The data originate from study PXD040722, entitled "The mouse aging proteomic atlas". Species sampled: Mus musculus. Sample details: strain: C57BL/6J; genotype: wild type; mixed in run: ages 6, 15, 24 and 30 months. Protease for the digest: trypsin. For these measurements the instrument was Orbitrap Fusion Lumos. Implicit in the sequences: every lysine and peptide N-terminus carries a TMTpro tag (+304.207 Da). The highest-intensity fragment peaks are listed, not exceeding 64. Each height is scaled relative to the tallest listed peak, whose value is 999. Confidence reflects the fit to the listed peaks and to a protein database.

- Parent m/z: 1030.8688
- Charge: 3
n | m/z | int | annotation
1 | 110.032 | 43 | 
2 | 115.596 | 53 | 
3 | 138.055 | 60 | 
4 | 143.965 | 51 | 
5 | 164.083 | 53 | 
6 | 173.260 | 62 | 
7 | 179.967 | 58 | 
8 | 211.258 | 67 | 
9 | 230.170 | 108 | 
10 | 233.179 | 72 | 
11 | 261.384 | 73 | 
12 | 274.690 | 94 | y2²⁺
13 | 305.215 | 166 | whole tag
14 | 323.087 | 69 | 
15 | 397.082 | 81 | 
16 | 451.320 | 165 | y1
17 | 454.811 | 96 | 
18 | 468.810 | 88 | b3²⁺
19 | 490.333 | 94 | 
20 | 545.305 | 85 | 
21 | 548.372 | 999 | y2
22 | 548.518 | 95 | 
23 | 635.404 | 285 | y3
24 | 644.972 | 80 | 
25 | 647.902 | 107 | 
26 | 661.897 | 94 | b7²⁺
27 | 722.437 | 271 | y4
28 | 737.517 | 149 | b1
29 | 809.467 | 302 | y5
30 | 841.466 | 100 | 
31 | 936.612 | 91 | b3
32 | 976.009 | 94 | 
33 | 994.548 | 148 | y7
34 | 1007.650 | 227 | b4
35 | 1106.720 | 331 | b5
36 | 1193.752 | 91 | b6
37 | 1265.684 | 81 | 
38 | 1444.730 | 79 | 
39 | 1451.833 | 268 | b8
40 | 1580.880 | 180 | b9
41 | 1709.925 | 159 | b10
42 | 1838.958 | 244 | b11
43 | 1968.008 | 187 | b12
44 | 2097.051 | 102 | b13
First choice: KAQAVSEEEEEEEGQSSSPK (0.99)
Modifications: only the fixed ones | Elemental formula: C111[13C]21H215N27[15N]6O50 | Precursor error: +0.8 ppm | Share of listed intensity explained: 73% | Bonds covered: 17 of 19 | From protein: ATP-dependent RNA helicase DDX24 (Ddx24, Q9ESV0) | Taxon: Mus musculus | Order not fixed by the main ion series: A2-Q3, G14-Q15